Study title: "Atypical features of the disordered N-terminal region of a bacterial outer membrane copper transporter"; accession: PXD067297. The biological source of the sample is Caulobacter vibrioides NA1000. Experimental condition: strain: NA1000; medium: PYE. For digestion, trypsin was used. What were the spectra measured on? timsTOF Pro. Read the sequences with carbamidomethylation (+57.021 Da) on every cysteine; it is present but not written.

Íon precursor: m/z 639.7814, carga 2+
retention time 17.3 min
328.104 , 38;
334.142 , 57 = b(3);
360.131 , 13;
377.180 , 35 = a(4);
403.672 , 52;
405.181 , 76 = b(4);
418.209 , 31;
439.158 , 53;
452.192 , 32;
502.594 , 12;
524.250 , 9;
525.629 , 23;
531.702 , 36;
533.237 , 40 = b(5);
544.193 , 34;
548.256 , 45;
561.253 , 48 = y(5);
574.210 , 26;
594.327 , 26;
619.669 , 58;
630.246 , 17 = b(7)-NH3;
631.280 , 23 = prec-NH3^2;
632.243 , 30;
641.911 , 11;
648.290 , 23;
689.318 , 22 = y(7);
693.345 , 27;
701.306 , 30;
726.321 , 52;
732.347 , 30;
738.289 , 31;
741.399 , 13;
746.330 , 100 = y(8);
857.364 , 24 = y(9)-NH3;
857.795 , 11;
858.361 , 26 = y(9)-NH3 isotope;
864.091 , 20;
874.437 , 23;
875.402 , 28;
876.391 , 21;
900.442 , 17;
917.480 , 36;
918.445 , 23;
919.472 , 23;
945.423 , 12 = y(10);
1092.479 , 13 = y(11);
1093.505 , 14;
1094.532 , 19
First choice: ADFAQGGAPDDSK (0.99)
Chemical formula: C53H79N15O22; Mass error: -3.3 ppm; Intensity explained: 34%; Organism: Caulobacter vibrioides; Measured neutral mass: 1277.548 Da; Residues the ladder does not order: A1-D2, G7-A8, P9-K13